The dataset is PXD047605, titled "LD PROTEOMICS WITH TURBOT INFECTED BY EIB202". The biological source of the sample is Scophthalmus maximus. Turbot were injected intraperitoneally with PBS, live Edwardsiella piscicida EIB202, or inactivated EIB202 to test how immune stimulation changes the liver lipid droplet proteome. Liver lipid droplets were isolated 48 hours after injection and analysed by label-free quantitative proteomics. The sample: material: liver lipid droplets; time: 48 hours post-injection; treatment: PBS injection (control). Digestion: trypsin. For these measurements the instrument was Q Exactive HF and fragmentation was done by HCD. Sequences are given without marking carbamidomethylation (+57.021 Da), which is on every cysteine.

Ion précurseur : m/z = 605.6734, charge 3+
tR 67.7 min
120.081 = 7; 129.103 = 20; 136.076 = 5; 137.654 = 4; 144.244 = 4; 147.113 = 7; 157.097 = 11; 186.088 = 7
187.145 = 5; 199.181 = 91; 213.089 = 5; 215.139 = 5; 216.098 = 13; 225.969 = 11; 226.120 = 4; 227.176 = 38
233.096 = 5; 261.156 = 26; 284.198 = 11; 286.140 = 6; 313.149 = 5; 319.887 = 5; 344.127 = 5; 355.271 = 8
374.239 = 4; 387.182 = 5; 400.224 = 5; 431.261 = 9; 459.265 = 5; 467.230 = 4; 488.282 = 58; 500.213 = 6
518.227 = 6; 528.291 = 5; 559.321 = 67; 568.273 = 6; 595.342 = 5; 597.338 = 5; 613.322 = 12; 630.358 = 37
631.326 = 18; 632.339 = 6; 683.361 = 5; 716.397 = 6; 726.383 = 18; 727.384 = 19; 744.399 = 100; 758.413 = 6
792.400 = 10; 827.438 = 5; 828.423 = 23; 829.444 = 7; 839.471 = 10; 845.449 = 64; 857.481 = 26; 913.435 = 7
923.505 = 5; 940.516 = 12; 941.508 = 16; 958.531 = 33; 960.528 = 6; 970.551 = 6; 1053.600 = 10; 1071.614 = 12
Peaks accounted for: 129.103 y1-H2O, 147.113 y1, 157.097 internal GV, 186.088 internal NA, 187.145 internal LT-CO, 199.181 a2, 215.139 internal LT, 216.098 internal TN, 227.176 b2, 233.096 internal TM, 261.156 y2, 284.198 b3, 286.140 internal GVE, 374.239 y3, 431.261 y4, 459.265 internal TMIL, 488.282 y5, 559.321 y6, 595.342 b6-H2O, 630.358 y7, 716.397 a7, 726.383 b7-H2O, 744.399 b7, 827.438 y9-H2O, 828.423 y9-NH3, 839.471 b8-H2O, 845.449 y9, 857.481 b8, 940.516 y10-H2O, 941.508 y10-NH3, 958.531 y10, 1053.600 b10-H2O, 1071.614 b10
Best hit: LIGVETMILTNAAGGLNK
Estimated confidence: 0.99
PTMs: none | Precursor mass error: +0.7 ppm | Backbone bonds with an ion: 13 of 17 | Precursor neutral mass: 1813.998 Da | Order not shown by the fragments: V4-M7